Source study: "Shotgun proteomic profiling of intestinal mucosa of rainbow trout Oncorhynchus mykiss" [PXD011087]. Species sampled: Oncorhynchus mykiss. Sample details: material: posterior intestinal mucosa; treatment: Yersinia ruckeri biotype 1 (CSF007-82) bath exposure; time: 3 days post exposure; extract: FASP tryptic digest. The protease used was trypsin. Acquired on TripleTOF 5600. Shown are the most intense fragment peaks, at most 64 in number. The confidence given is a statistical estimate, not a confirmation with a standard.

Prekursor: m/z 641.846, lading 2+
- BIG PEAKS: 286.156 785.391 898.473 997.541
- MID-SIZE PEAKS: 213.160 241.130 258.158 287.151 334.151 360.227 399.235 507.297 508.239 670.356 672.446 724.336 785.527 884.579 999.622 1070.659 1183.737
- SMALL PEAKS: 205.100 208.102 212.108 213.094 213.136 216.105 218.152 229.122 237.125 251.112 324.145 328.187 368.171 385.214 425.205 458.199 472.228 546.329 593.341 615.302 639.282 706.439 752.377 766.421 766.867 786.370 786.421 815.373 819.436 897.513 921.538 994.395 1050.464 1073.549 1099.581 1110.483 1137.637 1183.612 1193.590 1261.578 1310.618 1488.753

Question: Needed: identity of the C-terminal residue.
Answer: Lysine, K.

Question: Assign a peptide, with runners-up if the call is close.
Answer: VWVLDYFGGVK 0.99

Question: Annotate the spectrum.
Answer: 360.227 is y4, 507.297 is y5 +F, 670.356 is y6 +Y, 785.391 is y7 +D, 898.473 is y8 +L, 997.541 is y9 +V, 1183.612 is y10 +W, 286.156 is b2 +VW, 258.158 is a2, 205.100 is int FG, 213.160 is int VL, 328.187 is int VLD

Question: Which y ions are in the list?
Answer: y4, y5, y6, y7, y8, y9 and y10.

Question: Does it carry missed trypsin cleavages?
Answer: None.

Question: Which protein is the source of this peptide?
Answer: CREG-like beta-barrel domain-containing protein (GSONMT00050258001, A0A060XWZ4), residues 174 to 184; number of other genes with the same peptide: 1.

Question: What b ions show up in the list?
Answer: b2.